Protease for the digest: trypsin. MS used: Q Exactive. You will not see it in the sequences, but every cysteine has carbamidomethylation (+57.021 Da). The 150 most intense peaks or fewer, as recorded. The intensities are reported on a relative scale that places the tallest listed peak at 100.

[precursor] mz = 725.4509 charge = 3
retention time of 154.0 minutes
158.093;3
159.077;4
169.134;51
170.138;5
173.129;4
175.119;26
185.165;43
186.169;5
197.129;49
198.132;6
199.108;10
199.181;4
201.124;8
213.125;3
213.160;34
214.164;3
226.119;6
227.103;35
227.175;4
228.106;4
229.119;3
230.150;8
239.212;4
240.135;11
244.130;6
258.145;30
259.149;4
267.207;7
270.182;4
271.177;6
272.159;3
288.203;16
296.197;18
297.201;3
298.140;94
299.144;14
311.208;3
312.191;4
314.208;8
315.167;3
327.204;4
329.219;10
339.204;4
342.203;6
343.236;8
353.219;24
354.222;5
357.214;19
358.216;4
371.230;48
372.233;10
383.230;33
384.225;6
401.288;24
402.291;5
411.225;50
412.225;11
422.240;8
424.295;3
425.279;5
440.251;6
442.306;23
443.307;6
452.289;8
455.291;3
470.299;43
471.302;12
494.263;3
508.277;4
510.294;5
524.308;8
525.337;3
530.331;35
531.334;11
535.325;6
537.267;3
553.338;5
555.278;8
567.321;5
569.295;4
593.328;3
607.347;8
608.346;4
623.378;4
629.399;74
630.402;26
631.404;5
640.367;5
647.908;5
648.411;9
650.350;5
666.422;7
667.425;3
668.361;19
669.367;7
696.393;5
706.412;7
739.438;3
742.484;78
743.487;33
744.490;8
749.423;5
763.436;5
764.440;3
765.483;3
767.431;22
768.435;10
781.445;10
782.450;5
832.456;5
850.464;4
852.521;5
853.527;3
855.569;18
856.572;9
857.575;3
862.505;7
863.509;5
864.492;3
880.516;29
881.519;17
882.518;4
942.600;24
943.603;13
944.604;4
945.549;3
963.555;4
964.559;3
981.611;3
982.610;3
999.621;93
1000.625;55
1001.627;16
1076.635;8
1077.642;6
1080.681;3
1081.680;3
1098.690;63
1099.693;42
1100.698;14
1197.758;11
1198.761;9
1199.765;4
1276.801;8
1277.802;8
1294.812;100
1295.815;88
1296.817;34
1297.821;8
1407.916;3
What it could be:
#1 IVTGVPEAIPVVGSLLVELLR (near certain, 99%)
Mods: none; Theoretical neutral mass: 2173.3086 Da; Error: +10.2 ppm; Share of listed intensity explained: 87%; Measured neutral mass: 2173.331 Da; Residues whose order the peaks leave open: I1-V2, P6-E7
Fragment annotation:
ion	m/z
y12+	1294.812
int. PEA	298.140
y9+	999.621
y12+ M+1	1295.815
y6+	742.484
y5+	629.399
y10+	1098.690
y9+ M+1	1000.625
int. VP-CO	169.134
int. PEAI	411.225
int. VP	197.129
b4+	371.230
b5+	470.299
a2+	185.165
y10+ M+1	1099.693
int. PE	227.103
y4+	530.331
y12+ M+2	1296.817
b2+	213.160
y6+ M+1	743.487
int. VTG	258.145
b9+	880.516
y1+	175.119
y5+ M+1	630.402
b4-H2O+	353.219
y3+	401.288
y8+	942.600
a5+	442.306
b8+	767.431
int. VTGV	357.214
y7+	855.569
b3-H2O+	296.197
b9+ M+1	881.519
y9+ M+2	1001.627
y2+	288.203
int. PEA M+1	299.144
y10+ M+2	1100.698
y8+ M+1	943.603
b5+ M+1	471.302
y4+ M+1	531.334
y11+	1197.758
int. PEAI M+1	412.225
int. VTG-H2O	240.135
b4+ M+1	372.233
int. PE-CO	199.108
b8+ M+1	768.435
y7+ M+1	856.572
y11+ M+1	1198.761
int. PEAIPV	607.347
y6+ M+2	744.490
b3+	314.208
int. VT	201.124
b5-H2O+	452.289
b11+	1076.635
y12-H2O+ M+1	1277.802
a4+	343.236
y12+ M+3	1297.821
y12-H2O+	1276.801
b9-H2O+	862.505
int. VGS-H2O	226.119
int. PVVGS	440.251
y2-NH3+	271.177
int. VGS	244.130
a5+ M+1	443.307
int. VP M+1	198.132
int. LVE	342.203
b11+ M+1	1077.642
y12++	647.908
b8-H2O+	749.423
int. PVVGSL	553.338
b4-H2O+ M+1	354.222
y3+ M+1	402.291
a9+	852.521
b7+	696.393
a2+ M+1	186.169
b9-H2O+ M+1	863.509
int. VP-CO M+1	170.138
y5+ M+2	631.404
b9+ M+2	882.518
int. VT-CO	173.129
int. TG	159.077
y8+ M+2	944.604
int. LL	227.175
int. LL-CO	199.181
int. PEAIP	508.277
int. VTGV M+1	358.216
int. PE M+1	228.106
int. PEAIPV M+1	608.346
y11+ M+2	1199.765
int. VTG M+1	259.149
y10-H2O+ M+1	1081.680
y9-H2O+	981.611
b2+ M+1	214.164
a8+	739.438
y1-NH3+	158.093
b3-H2O+ M+1	297.201
y10-H2O+	1080.681
y9-H2O+ M+1	982.610
int. VE	229.119
a9+ M+1	853.527
y7+ M+2	857.575